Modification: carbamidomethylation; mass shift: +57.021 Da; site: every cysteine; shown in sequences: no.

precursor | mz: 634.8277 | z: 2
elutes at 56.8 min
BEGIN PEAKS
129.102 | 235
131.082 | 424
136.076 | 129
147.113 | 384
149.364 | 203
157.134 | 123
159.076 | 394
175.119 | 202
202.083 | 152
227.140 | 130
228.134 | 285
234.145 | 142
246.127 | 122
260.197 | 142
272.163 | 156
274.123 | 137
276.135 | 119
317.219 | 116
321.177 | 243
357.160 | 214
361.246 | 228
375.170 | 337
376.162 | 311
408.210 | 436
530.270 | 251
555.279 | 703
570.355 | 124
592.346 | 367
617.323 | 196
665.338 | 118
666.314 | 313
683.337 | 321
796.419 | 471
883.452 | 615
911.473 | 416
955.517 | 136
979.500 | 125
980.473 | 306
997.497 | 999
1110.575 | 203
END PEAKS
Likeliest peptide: SAINSLQFSSSK 0.99
Theoretical neutral mass: 1267.6408 Da
Precursor mass error: +0.0 ppm
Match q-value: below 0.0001
Measured neutral mass: 1267.641 Da
Annotated peaks:
- 147.113: y1 +K
- 234.145: y2 +S
- 321.177: y3 +S
- 408.210: y4 +S
- 555.279: y5 +F
- 683.337: y6 +Q
- 796.419: y7 +L
- 883.452: y8 +S
- 997.497: y9 +N
- 1110.575: y10 +I
- 159.076: b2 +SA
- 272.163: b3 +I
- 129.102: y1-H2O
- 666.314: y6-NH3
- 980.473: y9-NH3
- 131.082: a2
- 202.083: int. NS
- 228.134: int. IN
- 276.135: int. QF

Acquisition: Sample: Homo sapiens. Recorded for this sample: strain: OSU-CLL; material: cells; treatment: alkyne-tagged analog 19; time: 2 h; extract: click-chemistry biotin azide streptavidin pull-down, tryptic digest. The peptides come from proteins digested with trypsin. Acquisition: HCD on Orbitrap Fusion Lumos.